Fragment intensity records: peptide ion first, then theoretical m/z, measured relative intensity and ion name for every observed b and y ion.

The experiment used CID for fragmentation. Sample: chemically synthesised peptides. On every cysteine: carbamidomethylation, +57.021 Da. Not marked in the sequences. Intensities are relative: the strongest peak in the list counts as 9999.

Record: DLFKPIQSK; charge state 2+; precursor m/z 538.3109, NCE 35
m/z 929.509: 937 (b(8)+)
m/z 847.504: 2500 (y(7)+)
m/z 842.477: 937 (b(7)+)
m/z 714.419: 625 (b(6)+)
m/z 700.435: 3437 (y(6)+)
m/z 572.340: 9999 (y(5)+)
m/z 480.797: 4375 (y(8)++)
m/z 424.255: 2812 (y(7)++)
m/z 376.187: 1250 (b(3)+)
m/z 362.203: 312 (y(3)+)
m/z 234.145: 937 (y(2)+)
m/z 229.118: 1250 (b(2)+)

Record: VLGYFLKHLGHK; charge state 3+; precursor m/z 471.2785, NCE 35
m/z 656.880: 1100 (y(11)++)
m/z 633.361: 200 (b(11)++)
m/z 600.338: 9999 (y(10)++)
m/z 591.336: 2099 (y(5)+)
m/z 571.827: 200 (y(9)++)
m/z 536.321: 200 (b(9)++)
m/z 490.295: 200 (y(8)++)
m/z 213.160: 900 (b(2)+)

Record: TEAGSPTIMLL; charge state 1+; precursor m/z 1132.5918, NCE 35
m/z 1001.497: 9999 (b(10)+)
m/z 902.502: 2656 (y(9)+)
m/z 888.413: 4687 (b(9)+)
m/z 831.464: 937 (y(8)+)
m/z 774.443: 937 (y(7)+)
m/z 757.373: 4062 (b(8)+)
m/z 687.411: 6249 (y(6)+)
m/z 644.289: 625 (b(7)+)
m/z 590.358: 469 (y(5)+)
m/z 543.241: 156 (b(6)+)
m/z 489.311: 156 (y(4)+)
m/z 446.188: 312 (b(5)+)

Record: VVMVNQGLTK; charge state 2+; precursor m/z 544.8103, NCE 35
m/z 989.545: 100 (y(9)+)
m/z 942.508: 400 (b(9)+)
m/z 890.476: 9999 (y(8)+)
m/z 841.460: 600 (b(8)+)
m/z 759.436: 3100 (y(7)+)
m/z 728.376: 100 (b(7)+)
m/z 671.354: 400 (b(6)+)
m/z 660.367: 3701 (y(6)+)
m/z 495.276: 1100 (y(9)++)
m/z 445.742: 6201 (y(8)++)
m/z 429.253: 1300 (b(4)+)
m/z 418.266: 700 (y(4)+)
m/z 361.245: 200 (y(3)+)
m/z 330.687: 100 (y(6)++)
m/z 330.185: 1500 (b(3)+)
m/z 248.160: 700 (y(2)+)
m/z 199.144: 2400 (b(2)+)

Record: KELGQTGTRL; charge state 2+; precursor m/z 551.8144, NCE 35
m/z 974.527: 7865 (y(9)+)
m/z 845.484: 9999 (y(8)+)
m/z 815.426: 133 (b(8)+)
m/z 732.400: 6264 (y(7)+)
m/z 714.378: 267 (b(7)+)
m/z 675.378: 1333 (y(6)+)
m/z 657.357: 666 (b(6)+)
m/z 547.320: 1067 (y(5)+)
m/z 487.767: 800 (y(9)++)
m/z 486.267: 4399 (b(9)++)
m/z 446.272: 2134 (y(4)+)
m/z 428.250: 666 (b(4)+)
m/z 389.251: 800 (y(3)+)
m/z 371.229: 1466 (b(3)+)
m/z 288.203: 267 (y(2)+)
m/z 258.145: 933 (b(2)+)

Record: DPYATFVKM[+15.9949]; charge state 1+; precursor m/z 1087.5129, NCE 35
m/z 972.486: 9999 (y(8)+)
m/z 922.467: 500 (b(8)+)
m/z 875.433: 700 (y(7)+)
m/z 794.372: 5800 (b(7)+)
m/z 712.370: 600 (y(6)+)
m/z 695.304: 1700 (b(6)+)
m/z 641.333: 500 (y(5)+)
m/z 548.235: 500 (b(5)+)
m/z 540.285: 300 (y(4)+)
m/z 447.187: 200 (b(4)+)
m/z 393.217: 300 (y(3)+)

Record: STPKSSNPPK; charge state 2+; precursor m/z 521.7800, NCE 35
m/z 854.473: 895 (y(8)+)
m/z 757.420: 149 (y(7)+)
m/z 702.342: 298 (b(7)+)
m/z 629.325: 1493 (y(6)+)
m/z 542.293: 149 (y(5)+)
m/z 501.267: 298 (b(5)+)
m/z 478.264: 298 (y(9)++)
m/z 427.740: 9999 (y(8)++)
m/z 414.235: 298 (b(4)+)
m/z 341.218: 746 (y(3)+)
m/z 244.166: 149 (y(2)+)